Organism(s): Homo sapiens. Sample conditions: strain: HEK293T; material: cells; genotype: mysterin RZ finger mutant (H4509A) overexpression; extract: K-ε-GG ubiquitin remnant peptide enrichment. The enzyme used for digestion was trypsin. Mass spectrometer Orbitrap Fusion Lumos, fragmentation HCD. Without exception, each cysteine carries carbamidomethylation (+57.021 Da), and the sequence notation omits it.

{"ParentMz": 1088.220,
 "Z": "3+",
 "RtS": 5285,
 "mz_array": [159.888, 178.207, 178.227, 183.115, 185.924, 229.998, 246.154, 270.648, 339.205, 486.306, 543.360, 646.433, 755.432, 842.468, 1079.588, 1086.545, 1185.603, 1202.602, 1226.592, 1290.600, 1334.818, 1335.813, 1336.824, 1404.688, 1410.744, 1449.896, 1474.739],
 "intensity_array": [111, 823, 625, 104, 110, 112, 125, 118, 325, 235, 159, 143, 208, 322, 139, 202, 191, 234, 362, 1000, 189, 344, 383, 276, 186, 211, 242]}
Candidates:
- QLK(gg)EAQVQYPLQTFAIGM(ox)EDSPDLLAAR, 90%
Mods: a diglycine remnant of ubiquitin on K3 and oxidation on M18 | Share of listed intensity explained: 41% | Bonds covered: 8 of 27 | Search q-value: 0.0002 | Species: Homo sapiens | Residues whose order the peaks leave open: Q1-Y9, P10-F14, A15-I16, G17-M18, E19-D20, P22-D23, L24-A26, A27-R28
Matched peaks: 246.154 y2 +AR; 543.360 y5 +LLA; 755.432 y7 +PD; 842.468 y8 +S; 1086.545 y10 +ED; 1290.600 y12 +GM(ox); 1474.739 y14 +AI; 1202.602 b9; 1226.592 y12-CH4SO; 1185.603 b9-NH3